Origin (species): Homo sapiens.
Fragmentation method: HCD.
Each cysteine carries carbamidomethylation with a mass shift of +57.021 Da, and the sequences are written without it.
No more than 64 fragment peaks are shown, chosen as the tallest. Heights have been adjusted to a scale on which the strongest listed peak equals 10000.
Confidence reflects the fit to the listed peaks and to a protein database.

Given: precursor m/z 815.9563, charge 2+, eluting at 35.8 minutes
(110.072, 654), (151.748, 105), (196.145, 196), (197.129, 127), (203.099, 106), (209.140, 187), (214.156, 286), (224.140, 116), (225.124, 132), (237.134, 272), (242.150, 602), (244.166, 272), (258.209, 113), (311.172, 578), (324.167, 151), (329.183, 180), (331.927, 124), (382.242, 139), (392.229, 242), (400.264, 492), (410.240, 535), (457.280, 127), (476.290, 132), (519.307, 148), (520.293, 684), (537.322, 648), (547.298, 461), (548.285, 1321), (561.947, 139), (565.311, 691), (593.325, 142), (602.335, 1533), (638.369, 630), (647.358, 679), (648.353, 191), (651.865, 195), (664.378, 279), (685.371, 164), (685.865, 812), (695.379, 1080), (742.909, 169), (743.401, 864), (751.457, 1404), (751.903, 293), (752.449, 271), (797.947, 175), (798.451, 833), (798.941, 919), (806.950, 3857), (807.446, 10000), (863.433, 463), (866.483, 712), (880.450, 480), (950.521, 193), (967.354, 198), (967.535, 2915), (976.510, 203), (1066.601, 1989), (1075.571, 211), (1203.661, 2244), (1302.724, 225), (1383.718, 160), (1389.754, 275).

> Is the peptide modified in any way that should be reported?
No, there is none to report.

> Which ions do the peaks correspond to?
{"807.446": "parent-NH3^2", "806.950": "parent-H2O^2", "967.535": "y8", "1203.661": "y10", "1066.601": "y9", "602.335": "y10^2", "751.457": "y6", "548.285": "b5-NH3", "695.379": "y12^2", "743.401": "y13-NH3^2", "685.865": "b12-NH3^2", "866.483": "y7", "565.311": "b5", "520.293": "y4-NH3", "647.358": "b6-NH3", "110.072": "imm H", "537.322": "y4", "638.369": "y5", "242.150": "b2", "311.172": "b3-H2O", "410.240": "b4-H2O", "400.264": "y3", "880.450": "b8", "863.433": "b8-NH3", "547.298": "b5-H2O", "214.156": "a2", "664.378": "b6", "1389.754": "y12", "237.134": "internal-VH", "244.166": "y2", "1302.724": "y11", "976.510": "b9-NH3", "651.865": "y11^2", "950.521": "y8-NH3", "209.140": "internal-VH-CO", "329.183": "b3", "742.909": "b13^2", "685.371": "b12-H2O^2", "324.167": "internal-SVH", "593.325": "y10-H2O^2", "225.124": "b2-NH3", "224.140": "b2-H2O"}

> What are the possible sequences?
QLSVHVTDLTHRPK 99%

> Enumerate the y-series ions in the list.
y2, y3, y4, y5, y6, y7, y8, y9, y10, y11 and y12.

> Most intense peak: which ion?
The m/z 807.446 peak is parent-NH3^2, meaning the whole peptide after loss of ammonia.

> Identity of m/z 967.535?
m/z 967.535 is assigned as y8, that is, the last 8 residues (TDLTHRPK), charge 1+.

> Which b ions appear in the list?
b2, b3, b5, b6, b8 and b13.